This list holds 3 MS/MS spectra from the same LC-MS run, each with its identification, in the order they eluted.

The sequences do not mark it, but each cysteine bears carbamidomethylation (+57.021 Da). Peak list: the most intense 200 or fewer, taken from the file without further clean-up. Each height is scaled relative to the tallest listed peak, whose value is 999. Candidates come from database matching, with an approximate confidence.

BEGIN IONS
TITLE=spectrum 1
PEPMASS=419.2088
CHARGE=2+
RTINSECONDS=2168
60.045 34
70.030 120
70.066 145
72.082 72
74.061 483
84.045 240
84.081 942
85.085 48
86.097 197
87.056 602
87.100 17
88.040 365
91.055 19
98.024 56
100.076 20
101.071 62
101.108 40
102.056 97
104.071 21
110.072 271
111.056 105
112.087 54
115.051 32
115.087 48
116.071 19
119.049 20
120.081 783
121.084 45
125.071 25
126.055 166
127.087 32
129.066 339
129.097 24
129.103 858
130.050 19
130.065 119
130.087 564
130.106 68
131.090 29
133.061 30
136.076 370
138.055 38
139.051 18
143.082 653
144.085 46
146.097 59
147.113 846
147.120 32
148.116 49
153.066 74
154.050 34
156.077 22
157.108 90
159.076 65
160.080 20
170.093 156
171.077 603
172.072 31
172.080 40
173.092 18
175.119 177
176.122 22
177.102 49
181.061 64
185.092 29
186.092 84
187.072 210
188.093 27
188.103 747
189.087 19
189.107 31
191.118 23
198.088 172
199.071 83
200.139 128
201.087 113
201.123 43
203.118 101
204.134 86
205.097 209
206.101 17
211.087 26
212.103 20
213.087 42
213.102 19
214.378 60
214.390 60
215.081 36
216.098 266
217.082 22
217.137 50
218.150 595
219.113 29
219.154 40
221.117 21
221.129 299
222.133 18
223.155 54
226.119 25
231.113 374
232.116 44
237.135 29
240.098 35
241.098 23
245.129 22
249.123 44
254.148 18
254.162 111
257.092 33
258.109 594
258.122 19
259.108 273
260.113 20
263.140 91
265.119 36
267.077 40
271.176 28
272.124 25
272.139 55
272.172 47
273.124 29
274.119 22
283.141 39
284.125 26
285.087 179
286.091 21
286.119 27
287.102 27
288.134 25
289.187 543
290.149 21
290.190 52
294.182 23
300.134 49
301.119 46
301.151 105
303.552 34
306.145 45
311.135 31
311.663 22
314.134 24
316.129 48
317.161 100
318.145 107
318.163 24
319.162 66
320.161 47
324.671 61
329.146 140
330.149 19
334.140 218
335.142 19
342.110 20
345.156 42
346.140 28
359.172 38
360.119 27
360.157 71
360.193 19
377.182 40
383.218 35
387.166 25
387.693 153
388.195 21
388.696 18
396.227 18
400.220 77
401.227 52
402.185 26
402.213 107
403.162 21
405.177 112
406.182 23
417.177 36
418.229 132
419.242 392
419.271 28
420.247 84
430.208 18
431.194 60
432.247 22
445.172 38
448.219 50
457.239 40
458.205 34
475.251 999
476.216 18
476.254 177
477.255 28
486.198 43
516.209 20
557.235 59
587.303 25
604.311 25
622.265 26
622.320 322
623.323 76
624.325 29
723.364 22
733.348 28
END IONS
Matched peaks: 475.251 (y5), 84.081 (immonium K-NH3), 129.103 (y1-H2O), 147.113 (y1), 120.081 (immonium F), 188.103 (a2), 87.056 (a1), 218.150 (y2), 258.109 (internal-GEA), 130.087 (y1-NH3), 289.187 (y3), 74.061 (immonium T), 622.320 (y6), 216.098 (b2), 84.045 (immonium E-H2O), 334.140 (internal-FGE), 476.254 (y5 iso1), 198.088 (b2-H2O), 329.146 (internal-GEAA), 200.139 (y2-H2O), 405.177 (internal-FGEA), 102.056 (immonium E), 199.071 (b2-NH3), 400.220 (y4-H2O), 623.323 (y6 iso1), 290.190 (y3 iso1), 148.116 (y1 iso1), 85.085 (immonium K-NH3 iso1), 316.129 (internal-FGE-H2O), 306.145 (internal-TFG), 121.084 (immonium F iso1), 201.123 (y2-NH3), 345.156 (b3-H2O), 219.154 (y2 iso1), 101.108 (immonium K), 457.239 (y5-H2O), 240.098 (internal-GEA-H2O), 189.107 (a2 iso1), 624.325 (y6 iso2), 131.090 (y1-NH3 iso1), 346.140 (b3-NH3), 271.176 (y3-H2O), 477.255 (y5 iso2), 288.134 (internal-TFG-H2O), 272.124 (internal-EAA), 604.311 (y6-H2O), 406.182 (internal-FGEA iso1), 311.663 (y6²⁺), 723.364 (y7), 403.162 (b4-NH3), 330.149 (internal-GEAA iso1), 335.142 (internal-FGE iso1)
Best match: NTFGEAAK (98%)
Explained intensity: 51%

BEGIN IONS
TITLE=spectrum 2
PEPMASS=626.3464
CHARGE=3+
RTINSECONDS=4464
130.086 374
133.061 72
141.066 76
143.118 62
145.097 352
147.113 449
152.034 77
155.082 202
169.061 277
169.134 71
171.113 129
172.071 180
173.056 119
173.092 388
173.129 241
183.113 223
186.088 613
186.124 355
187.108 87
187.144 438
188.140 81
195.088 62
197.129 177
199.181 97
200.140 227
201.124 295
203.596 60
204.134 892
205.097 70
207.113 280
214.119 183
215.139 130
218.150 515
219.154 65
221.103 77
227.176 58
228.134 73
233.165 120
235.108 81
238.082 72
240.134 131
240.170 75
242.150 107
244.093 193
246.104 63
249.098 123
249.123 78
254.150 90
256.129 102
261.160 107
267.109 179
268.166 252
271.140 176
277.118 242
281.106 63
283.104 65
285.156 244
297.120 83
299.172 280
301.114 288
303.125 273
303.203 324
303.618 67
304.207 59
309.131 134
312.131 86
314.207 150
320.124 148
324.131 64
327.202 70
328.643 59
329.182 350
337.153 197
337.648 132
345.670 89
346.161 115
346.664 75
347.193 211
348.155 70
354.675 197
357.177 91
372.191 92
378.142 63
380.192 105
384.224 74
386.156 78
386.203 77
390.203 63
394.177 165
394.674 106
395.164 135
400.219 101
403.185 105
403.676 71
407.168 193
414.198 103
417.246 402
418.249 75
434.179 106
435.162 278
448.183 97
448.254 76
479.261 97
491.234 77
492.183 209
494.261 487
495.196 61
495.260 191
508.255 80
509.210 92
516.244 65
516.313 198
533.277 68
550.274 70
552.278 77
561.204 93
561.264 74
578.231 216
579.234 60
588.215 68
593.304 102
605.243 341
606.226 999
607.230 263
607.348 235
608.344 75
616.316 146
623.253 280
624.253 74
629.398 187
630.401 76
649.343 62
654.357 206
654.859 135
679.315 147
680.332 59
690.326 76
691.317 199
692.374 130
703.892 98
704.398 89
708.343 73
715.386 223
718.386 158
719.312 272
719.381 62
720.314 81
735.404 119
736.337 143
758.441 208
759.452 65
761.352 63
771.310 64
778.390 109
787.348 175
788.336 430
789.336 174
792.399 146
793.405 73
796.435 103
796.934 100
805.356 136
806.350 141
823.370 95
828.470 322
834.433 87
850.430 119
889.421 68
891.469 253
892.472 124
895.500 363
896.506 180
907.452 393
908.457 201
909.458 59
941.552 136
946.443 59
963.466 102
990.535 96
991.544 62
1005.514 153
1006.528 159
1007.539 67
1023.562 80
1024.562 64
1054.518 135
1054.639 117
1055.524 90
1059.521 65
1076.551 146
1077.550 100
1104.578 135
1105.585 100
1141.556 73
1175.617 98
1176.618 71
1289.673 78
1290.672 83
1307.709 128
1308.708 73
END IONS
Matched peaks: 204.134 (y2), 147.113 (y1), 417.246 (y4), 173.092 (b2), 130.086 (y1-NH3), 895.500 (y8), 186.124 (y2-H2O), 145.097 (a2), 303.203 (y3), 299.172 (internal-IGQ), 268.166 (b3-H2O), 285.156 (internal-GQV), 758.441 (y7), 654.357 (y12²⁺), 155.082 (b2-H2O), 516.313 (y5), 629.398 (y6), 896.506 (y8 iso1), 271.140 (internal-VGN), 1006.528 (y9-NH3), 654.859 (y12²⁺ iso1), 1307.709 (y12), 380.192 (internal-HEL), 796.435 (y15²⁺), 400.219 (y4-NH3), 796.934 (y15²⁺ iso1), 703.892 (y13²⁺), 479.261 (internal-HELV), 704.398 (y13²⁺ iso1), 187.108 (y2-NH3), 1290.672 (y12-NH3), 1023.562 (y9), 508.255 (internal-LQHE), 448.254 (y8²⁺), 630.401 (y6 iso1), 418.249 (y4 iso1), 384.224 (internal-VGNL), 1308.708 (y12 iso1), 327.202 (internal-LVN), 1007.539 (y9-NH3 iso1), 1024.562 (y9 iso1), 304.207 (y3 iso1)
Best match: ATIGQVGNLQHELVNVGK (99%)
Explained intensity: 26%
Organism: Staphylococcus aureus
Likely co-fragmented peptide: QGEHGNISFGDQLFEAK, charge 3, m/z 626.30; its peaks: 186.088 (b2), 218.150 (y2), 347.193 (y3), 494.261 (y4), 509.210 (b5), 607.348 (y5), 623.253 (b6), 735.404 (y6), 736.337 (b7), 823.370 (b8), 850.430 (y7), 907.452 (y8), 1054.518 (y9), 1141.556 (y10)

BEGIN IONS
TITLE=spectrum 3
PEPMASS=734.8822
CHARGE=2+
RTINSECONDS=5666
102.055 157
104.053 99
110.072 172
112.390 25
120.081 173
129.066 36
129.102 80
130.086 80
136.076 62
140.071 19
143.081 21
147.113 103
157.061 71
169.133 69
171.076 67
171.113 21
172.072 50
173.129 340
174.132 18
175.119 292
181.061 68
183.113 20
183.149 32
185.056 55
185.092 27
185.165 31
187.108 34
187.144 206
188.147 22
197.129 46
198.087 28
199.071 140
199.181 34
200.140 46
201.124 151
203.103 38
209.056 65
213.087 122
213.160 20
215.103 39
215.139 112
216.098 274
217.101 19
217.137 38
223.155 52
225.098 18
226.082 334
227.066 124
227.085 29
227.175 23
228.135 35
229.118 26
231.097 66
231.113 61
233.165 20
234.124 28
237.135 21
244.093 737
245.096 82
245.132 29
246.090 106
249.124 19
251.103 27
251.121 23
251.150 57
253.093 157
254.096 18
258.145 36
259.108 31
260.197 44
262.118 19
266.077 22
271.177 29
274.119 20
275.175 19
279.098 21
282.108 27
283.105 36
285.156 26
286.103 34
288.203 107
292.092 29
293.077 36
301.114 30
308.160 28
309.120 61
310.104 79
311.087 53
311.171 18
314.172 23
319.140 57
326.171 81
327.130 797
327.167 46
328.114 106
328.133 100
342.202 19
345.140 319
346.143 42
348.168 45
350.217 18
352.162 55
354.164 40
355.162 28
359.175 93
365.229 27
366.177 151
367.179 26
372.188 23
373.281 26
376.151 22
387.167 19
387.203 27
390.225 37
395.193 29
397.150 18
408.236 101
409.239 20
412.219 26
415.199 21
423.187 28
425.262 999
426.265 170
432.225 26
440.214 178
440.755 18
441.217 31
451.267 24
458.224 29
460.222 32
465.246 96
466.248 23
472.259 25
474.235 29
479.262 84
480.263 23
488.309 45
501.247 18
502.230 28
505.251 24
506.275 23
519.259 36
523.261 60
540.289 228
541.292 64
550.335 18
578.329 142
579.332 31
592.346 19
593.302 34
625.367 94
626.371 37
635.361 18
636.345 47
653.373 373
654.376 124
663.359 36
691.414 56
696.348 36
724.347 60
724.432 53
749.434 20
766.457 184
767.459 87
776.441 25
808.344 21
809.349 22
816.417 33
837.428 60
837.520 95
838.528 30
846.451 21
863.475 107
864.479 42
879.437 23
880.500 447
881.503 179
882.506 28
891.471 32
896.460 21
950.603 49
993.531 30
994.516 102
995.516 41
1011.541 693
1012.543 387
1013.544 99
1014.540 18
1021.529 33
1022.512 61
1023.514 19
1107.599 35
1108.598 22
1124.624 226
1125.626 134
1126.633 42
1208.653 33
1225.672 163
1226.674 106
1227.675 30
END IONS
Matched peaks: 425.262 (y3), 327.130 (b3-H2O), 244.093 (b2), 1011.541 (y8), 880.500 (y7), 1012.543 (y8 iso1), 653.373 (y5), 226.082 (b2-H2O), 345.140 (b3), 175.119 (y1), 216.098 (a2), 540.289 (y4), 1124.624 (y9), 187.144 (internal-TI-CO), 766.457 (y6), 881.503 (y7 iso1), 440.214 (b4-H2O), 110.072 (immonium H), 426.265 (y3 iso1), 1225.672 (y10), 253.093 (internal-DH), 102.055 (immonium E), 366.177 (internal-IDH), 1125.626 (y9 iso1), 227.066 (b2-NH3), 654.376 (y5 iso1), 213.087 (internal-ET-H2O), 215.139 (internal-TI), 863.475 (y7-NH3), 288.203 (y2), 1226.674 (y10 iso1), 328.114 (b3-NH3), 246.090 (internal-MN), 994.516 (y8-NH3), 408.236 (y3-NH3), 328.133 (b3-H2O iso1), 1013.544 (y8 iso2), 104.053 (immonium M), 359.175 (internal-IMN), 767.459 (y6 iso1), 479.262 (internal-IIDH), 245.096 (b2 iso1), 231.097 (internal-ET), 541.292 (y4 iso1), 523.261 (y4-NH3), 251.150 (internal-HI), 223.155 (internal-HI-CO), 636.345 (y5-NH3), 197.129 (internal-TI-H2O), 200.140 (internal-NI-CO), 346.143 (b3 iso1), 1126.633 (y9 iso2), 864.479 (y7-NH3 iso1), 995.516 (y8-NH3 iso1), 203.103 (internal-ET-CO), 217.137 (internal-IM-CO), 1107.599 (y9-NH3), 228.135 (internal-NI), 199.181 (internal-II-CO), 1208.653 (y10-NH3), 460.222 (internal-TIMN), 441.217 (b4-H2O iso1), 993.531 (y8-H2O), 1227.675 (y10 iso2), 458.224 (b4), 227.085 (b2-H2O iso1), 271.177 (y2-NH3), 245.132 (internal-IM), 882.506 (y7 iso2), 229.118 (internal-ID), 367.179 (internal-IDH iso1), 472.259 (internal-IMNI), 227.175 (internal-II), 506.275 (y8²⁺), 480.263 (internal-IIDH iso1), 1108.598 (y9-NH3 iso1), 188.147 (internal-TI-CO iso1), 409.239 (y3-NH3 iso1), 749.434 (y6-NH3), 217.101 (a2 iso1), 342.202 (internal-IID), 1014.540 (y8 iso3), 254.096 (internal-DH iso1), 225.098 (internal-DH-CO), 440.755 (y7²⁺), 635.361 (y5-H2O)
Best match: NETIMNIIDHIR (99%)
Explained intensity: 69%
Organism: Staphylococcus aureus
Likely co-fragmented peptide: SLGNFILVHDIIK, charge 2, m/z 734.93; its peaks: 147.113 (y1), 201.124 (b2), 258.145 (b3), 260.197 (y2), 372.188 (b4), 373.281 (y3), 488.309 (y4), 519.259 (b5), 625.367 (y5), 724.432 (y6), 837.520 (y7), 950.603 (y8)

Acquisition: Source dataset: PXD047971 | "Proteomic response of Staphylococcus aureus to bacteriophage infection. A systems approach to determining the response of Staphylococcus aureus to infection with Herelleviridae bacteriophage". The biological material was derived from Staphylococcus aureus. Digestion of the proteins employed trypsin. Instrument for these spectra: Q Exactive HF.